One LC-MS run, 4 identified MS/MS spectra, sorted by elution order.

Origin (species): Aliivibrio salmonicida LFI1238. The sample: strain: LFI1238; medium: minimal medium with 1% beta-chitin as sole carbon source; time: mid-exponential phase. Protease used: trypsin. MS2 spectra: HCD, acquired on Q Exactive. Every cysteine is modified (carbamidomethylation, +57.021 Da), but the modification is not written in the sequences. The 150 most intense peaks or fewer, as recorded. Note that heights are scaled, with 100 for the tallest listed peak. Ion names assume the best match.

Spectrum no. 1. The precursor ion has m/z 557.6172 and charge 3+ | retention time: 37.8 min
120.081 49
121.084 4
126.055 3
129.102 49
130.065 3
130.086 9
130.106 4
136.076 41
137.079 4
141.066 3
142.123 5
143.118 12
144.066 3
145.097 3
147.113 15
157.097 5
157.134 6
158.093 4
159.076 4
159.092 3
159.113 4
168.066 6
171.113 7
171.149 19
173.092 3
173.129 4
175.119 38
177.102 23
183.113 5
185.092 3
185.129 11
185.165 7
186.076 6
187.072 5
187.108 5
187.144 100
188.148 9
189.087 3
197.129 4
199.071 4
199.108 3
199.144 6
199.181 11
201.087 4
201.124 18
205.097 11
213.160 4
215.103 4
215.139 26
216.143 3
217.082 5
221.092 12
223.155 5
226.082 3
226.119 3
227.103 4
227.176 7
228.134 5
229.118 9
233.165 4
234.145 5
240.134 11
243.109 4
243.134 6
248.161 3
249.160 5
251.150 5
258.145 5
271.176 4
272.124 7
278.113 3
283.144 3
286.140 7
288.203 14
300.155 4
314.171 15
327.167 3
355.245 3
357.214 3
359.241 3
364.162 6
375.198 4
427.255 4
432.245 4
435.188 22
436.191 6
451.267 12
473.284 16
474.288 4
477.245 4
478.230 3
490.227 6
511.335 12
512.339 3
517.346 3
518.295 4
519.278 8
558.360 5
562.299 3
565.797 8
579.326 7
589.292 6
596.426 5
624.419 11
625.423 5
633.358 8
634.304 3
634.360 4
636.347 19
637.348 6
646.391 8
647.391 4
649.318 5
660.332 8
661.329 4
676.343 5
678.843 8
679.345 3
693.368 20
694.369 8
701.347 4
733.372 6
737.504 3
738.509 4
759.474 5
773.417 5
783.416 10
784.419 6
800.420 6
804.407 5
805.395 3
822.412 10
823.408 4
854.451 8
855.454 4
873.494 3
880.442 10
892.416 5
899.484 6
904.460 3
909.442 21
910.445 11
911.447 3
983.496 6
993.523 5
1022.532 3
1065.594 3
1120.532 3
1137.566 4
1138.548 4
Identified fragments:
imm(Y) 136.076
imm(Y) isotope 137.079
y1-NH3 158.093
y1 175.119
a2 187.144
a2 isotope 188.148
b2-H2O 197.129
b2 215.139
b2 isotope 216.143
y2-NH3 271.176
int. GVD 272.124
y2 288.203
int. YGVD 435.188
int. YGVD isotope 436.191
y3 451.267
y4-NH3 562.299
y4 579.326
b6 649.318
y5-NH3 676.343
y5 693.368
y5 isotope 694.369
y6-H2O 804.407
y6 822.412
y6 isotope 823.408
y7-NH3 892.416
y7 909.442
y7 isotope 910.445
y7 2nd isotope 911.447
y8 1022.532
y9-NH3 1120.532
Best candidate: TIYGVDISENQYIR (confidence 99%)
Modifications: none
Error: -0.8 ppm
Cleavages seen: 9 of 13
Protein: Iron ion ABC transporter, periplasmic component (VSAL_p320_27, B6ET68)
Order not fixed by the main ion series: T1-I2, Y3-D6

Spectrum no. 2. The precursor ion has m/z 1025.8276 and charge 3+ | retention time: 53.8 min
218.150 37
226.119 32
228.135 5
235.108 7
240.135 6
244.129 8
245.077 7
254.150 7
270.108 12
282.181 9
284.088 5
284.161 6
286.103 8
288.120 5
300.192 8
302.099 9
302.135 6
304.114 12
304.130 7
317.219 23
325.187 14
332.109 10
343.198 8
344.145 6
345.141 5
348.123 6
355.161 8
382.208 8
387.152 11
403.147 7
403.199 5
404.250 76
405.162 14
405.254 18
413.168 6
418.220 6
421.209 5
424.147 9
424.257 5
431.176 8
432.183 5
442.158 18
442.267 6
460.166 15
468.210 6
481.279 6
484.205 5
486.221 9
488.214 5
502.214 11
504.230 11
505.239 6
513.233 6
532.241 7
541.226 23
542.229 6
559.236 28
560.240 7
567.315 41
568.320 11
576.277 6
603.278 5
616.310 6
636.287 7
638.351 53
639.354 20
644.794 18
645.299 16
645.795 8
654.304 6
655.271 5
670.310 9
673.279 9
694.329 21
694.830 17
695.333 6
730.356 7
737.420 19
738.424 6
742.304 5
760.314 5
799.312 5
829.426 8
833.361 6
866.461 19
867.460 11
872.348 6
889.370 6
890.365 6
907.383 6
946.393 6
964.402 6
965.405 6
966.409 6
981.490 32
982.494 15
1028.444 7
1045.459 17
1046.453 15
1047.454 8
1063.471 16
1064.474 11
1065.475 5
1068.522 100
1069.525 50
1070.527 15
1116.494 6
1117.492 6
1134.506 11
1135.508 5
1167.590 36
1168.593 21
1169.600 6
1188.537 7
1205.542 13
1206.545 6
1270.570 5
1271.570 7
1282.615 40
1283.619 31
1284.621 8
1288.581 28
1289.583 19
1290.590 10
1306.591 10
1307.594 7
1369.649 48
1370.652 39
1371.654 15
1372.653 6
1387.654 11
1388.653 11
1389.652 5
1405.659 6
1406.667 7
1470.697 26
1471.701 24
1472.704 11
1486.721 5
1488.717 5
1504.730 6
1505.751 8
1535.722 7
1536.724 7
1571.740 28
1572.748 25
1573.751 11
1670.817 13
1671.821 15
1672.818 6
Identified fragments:
y2 218.150
int. AAT-H2O 226.119
int. GVA 228.135
int. SF 235.108
int. AAT 244.129
int. DE 245.077
b3-H2O 270.108
int. EGD-H2O 284.088
y5 2+ 284.161
int. TSD-H2O 286.103
b3 288.120
y3-NH3 300.192
int. EGD 302.099
int. SDV 302.135
int. TSD 304.114
y3 317.219
int. SDE 332.109
int. VAAT 343.198
int. DEV 344.145
b4 345.141
int. TEGD 403.147
y4 404.250
int. TTSD 405.162
y4 isotope 405.254
int. VAYS 421.209
int. VSDE 431.176
int. VSDE isotope 432.183
b5-H2O 442.158
b5 460.166
b6-H2O 541.226
b6-H2O isotope 542.229
b6 559.236
b6 isotope 560.240
y5 567.315
y5 isotope 568.320
y6 638.351
y6 isotope 639.354
b7-H2O 655.271
b7 673.279
y7 737.420
y7 isotope 738.424
b8-H2O 742.304
b8 760.314
y8 866.461
y8 isotope 867.460
b9-H2O 889.370
b9 907.383
b10-H2O 946.393
b10 964.402
b10 isotope 965.405
b10 2nd isotope 966.409
y9 981.490
y9 isotope 982.494
b11-H2O 1045.459
b11-H2O isotope 1046.453
b11-H2O 2nd isotope 1047.454
b11 1063.471
b11 isotope 1064.474
b11 2nd isotope 1065.475
y10 1068.522
y10 isotope 1069.525
y10 2nd isotope 1070.527
b12-H2O 1116.494
b12-H2O isotope 1117.492
b12 1134.506
b12 isotope 1135.508
y11 1167.590
y11 isotope 1168.593
y11 2nd isotope 1169.600
b13 1205.542
b13 isotope 1206.545
y12 1282.615
y12 isotope 1283.619
y12 2nd isotope 1284.621
b14-H2O 1288.581
b14-H2O isotope 1289.583
b14-H2O 2nd isotope 1290.590
b14 1306.591
b14 isotope 1307.594
y13 1369.649
y13 isotope 1370.652
y13 2nd isotope 1371.654
y13 3rd isotope 1372.653
b15-H2O 1387.654
b15-H2O isotope 1388.653
b15-H2O 2nd isotope 1389.652
b15 1405.659
b15 isotope 1406.667
y14 1470.697
y14 isotope 1471.701
y14 2nd isotope 1472.704
b16-H2O 1486.721
b16 1504.730
y15 1571.740
y15 isotope 1572.748
y15 2nd isotope 1573.751
y16 1670.817
y16 isotope 1671.821
y16 2nd isotope 1672.818
Best candidate: GTEGDVNSFGVAATVVTTSDVSDEVAYSVAK (confidence 99%)
Modifications: none
Error: +1.4 ppm
Cleavages seen: 27 of 30
Protein: Exported protein (VSAL_I0356, B6EL36)
Order not fixed by the main ion series: G1-E3, A30-K31

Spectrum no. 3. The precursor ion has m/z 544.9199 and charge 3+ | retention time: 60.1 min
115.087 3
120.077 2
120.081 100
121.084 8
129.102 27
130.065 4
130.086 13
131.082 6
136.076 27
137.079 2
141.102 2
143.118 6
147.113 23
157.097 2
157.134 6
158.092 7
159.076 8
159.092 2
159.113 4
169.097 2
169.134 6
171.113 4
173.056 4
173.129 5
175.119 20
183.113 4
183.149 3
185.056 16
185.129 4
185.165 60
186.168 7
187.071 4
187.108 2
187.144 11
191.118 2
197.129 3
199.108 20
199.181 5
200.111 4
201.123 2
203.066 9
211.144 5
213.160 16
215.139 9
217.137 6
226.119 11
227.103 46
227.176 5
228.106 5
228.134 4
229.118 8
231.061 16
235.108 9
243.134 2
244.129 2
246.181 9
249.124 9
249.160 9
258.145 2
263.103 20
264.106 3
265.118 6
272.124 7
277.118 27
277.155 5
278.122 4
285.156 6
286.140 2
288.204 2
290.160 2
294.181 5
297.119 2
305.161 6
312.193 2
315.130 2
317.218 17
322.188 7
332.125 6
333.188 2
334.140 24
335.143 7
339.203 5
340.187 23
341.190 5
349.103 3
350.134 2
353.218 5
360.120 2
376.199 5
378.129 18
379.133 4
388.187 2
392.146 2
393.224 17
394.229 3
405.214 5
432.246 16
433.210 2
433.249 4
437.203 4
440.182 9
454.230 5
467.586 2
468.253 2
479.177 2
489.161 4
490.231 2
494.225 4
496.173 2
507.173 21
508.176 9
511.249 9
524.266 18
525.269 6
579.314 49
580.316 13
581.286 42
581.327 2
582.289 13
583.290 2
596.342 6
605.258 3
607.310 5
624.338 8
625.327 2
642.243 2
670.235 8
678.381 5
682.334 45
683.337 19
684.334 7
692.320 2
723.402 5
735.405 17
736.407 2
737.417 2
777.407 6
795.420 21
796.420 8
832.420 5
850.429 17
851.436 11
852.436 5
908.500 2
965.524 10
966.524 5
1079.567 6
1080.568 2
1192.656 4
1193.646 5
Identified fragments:
imm(F) 120.081
imm(F) isotope 121.084
y1-H2O 129.102
y1-NH3 130.086
imm(Y) 136.076
imm(Y) isotope 137.079
y1 147.113
y3 2+ 159.113
a2 203.066
b2 231.061
y2 246.181
int. DGV 272.124
int. IDG 286.140
y5 2+ 290.160
y3 317.218
int. FDA 334.140
int. FDA isotope 335.143
a3 350.134
b3-H2O 360.120
b3 378.129
b3 isotope 379.133
int. DFE 392.146
y4 432.246
int. VFDA 433.210
y4 isotope 433.249
int. FEY 440.182
a4 479.177
b4-H2O 489.161
b4 507.173
b4 isotope 508.176
y5 579.314
y5 isotope 580.316
a5 642.243
b5 670.235
y6 678.381
y7 735.405
y7 isotope 736.407
y7 2nd isotope 737.417
y8-H2O 832.420
y8 850.429
y8 isotope 851.436
y8 2nd isotope 852.436
Best candidate: DDFEYIDGVFDAVK (confidence 99%)
Modifications: none
Error: +1.4 ppm
Cleavages seen: 12 of 13
Protein: D,D-heptose 1,7-bisphosphate phosphatase (gmhB, B6EHZ1)
Order not fixed by the main ion series: none
Likely co-fragmented peptide: VIPELNGLLTGMAFR [z=3] - y1 175.119, b2 213.160, y2 322.188, y3 393.224, y4 524.266, y5 581.286, y6 682.334, b7 723.402, y7 795.420, y8 908.500, y9 965.524, y10 1079.567, y11 1192.656

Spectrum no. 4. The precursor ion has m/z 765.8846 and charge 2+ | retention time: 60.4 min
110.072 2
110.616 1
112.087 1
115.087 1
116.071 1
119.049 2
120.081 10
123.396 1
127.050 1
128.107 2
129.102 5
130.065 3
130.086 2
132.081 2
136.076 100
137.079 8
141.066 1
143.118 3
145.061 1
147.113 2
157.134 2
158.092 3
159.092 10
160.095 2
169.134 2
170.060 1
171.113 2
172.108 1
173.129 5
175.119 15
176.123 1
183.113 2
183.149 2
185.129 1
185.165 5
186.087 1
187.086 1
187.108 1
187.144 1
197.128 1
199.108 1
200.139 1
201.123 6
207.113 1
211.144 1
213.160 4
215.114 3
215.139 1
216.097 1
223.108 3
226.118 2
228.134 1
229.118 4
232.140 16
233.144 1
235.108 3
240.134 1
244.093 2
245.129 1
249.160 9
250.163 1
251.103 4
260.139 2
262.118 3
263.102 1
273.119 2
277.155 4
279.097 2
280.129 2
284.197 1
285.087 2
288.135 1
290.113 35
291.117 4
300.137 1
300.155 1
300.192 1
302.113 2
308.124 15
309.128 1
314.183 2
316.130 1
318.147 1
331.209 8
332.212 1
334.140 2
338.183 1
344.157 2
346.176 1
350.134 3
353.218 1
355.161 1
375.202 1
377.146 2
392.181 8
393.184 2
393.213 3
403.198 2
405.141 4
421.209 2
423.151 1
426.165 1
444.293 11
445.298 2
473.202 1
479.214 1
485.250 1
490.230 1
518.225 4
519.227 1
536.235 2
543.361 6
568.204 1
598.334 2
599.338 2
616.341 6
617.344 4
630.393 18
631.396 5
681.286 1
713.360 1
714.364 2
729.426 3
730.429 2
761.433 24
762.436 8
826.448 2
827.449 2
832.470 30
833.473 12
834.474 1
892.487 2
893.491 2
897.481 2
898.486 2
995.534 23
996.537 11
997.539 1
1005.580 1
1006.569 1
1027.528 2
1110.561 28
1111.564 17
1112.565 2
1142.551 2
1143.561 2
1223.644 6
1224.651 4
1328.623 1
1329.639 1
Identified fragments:
imm(R-NH3) 112.087
b2-H2O 127.050
imm(Y) 136.076
imm(Y) isotope 137.079
b2 145.061
y1-NH3 158.092
y1 175.119
y1 isotope 176.123
int. VI-CO 185.165
int. SV 187.108
int. LD-CO 201.123
int. YA-CO 207.113
int. VI 213.160
y2-NH3 215.114
int. SY-CO 223.108
int. LD 229.118
y2 232.140
y2 isotope 233.144
int. YA 235.108
int. YL-CO 249.160
int. YL-CO isotope 250.163
int. SY 251.103
int. YL 277.155
int. DY 279.097
a3 280.129
b3-H2O 290.113
b3-H2O isotope 291.117
int. MSV-H2O 300.137
int. SVI 300.192
b3 308.124
b3 isotope 309.128
y3-NH3 314.183
int. MSV 318.147
y3 331.209
y3 isotope 332.212
int. DYA 350.134
int. YLD 392.181
int. YLD isotope 393.184
a4 393.213
b4-H2O 403.198
b4 421.209
y4 444.293
y4 isotope 445.298
int. SYLD 479.214
b5-H2O 518.225
b5-H2O isotope 519.227
b5 536.235
y5 543.361
y6 630.393
y6 isotope 631.396
b6-H2O 681.286
y7 761.433
y7 isotope 762.436
y8 832.470
y8 isotope 833.473
y8 2nd isotope 834.474
y9 995.534
y9 isotope 996.537
y9 2nd isotope 997.539
y10 1110.561
y10 isotope 1111.564
y10 2nd isotope 1112.565
y11 1223.644
y11 isotope 1224.651
Best candidate: GSYLDYAMSVIVGR (confidence 99%)
Modifications: none
Error: -0.1 ppm
Cleavages seen: 12 of 13
Protein: DNA gyrase subunit A (gyrA, B6EN41)
Order not fixed by the main ion series: G1-S2